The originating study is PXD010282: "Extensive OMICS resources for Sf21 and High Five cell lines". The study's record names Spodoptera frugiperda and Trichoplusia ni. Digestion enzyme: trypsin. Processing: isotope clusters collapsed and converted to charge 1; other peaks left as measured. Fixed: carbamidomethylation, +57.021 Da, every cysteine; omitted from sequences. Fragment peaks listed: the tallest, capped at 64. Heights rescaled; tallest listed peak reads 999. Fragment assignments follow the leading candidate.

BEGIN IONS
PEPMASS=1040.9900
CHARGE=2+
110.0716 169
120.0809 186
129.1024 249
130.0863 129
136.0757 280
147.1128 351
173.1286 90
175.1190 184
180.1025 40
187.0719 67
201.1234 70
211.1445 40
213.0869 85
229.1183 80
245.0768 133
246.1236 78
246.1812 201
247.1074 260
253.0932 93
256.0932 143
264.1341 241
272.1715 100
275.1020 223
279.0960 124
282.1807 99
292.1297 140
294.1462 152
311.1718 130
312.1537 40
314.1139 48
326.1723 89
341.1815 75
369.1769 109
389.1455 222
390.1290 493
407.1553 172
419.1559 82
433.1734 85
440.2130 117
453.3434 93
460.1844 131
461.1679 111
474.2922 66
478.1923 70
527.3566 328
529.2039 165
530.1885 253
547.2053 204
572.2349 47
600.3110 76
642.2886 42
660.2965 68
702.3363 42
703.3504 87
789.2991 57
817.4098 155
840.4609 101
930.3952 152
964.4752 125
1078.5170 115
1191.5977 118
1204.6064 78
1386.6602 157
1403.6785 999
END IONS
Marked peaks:
y1+	147.11
y2+	246.18
y4+	474.29
y7+	817.41
y8+	964.48
y9+	1078.52
y10+	1191.60
y12+	1403.68
y12++	702.34
b2+	292.13
b3+	407.16
b4+	478.19
y1-H2O+	129.10
y1-NH3+	130.09
y12-NH3+	1386.66
b2-NH3+	275.10
b3-H2O+	389.15
b3-NH3+	390.13
b4-H2O+	460.18
b4-NH3+	461.17
b6-H2O+	660.30
a2+	264.13
int SL-CO	173.13
int DA	187.07
int SL	201.12
int LP	211.14
int PD	213.09
int DL	229.12
int DE	245.08
int YD	279.10
int LPD	326.17
int PDLN	440.21
Imm-F	120.08
Imm-Y	136.08
Ranked matches:
- QYDASLPDLNFNNDEVVK, high, 99%
Chemical formula: C91H137N23O33 | Precursor error: -4.5 ppm | Intensity explained: 62% | Backbone bonds with an ion: 11 of 17 | Precursor neutral mass: 2079.965 Da | Residues the ladder does not order: Q1-Y2, S5-L6, P7-D8, N12-D14, E15-V16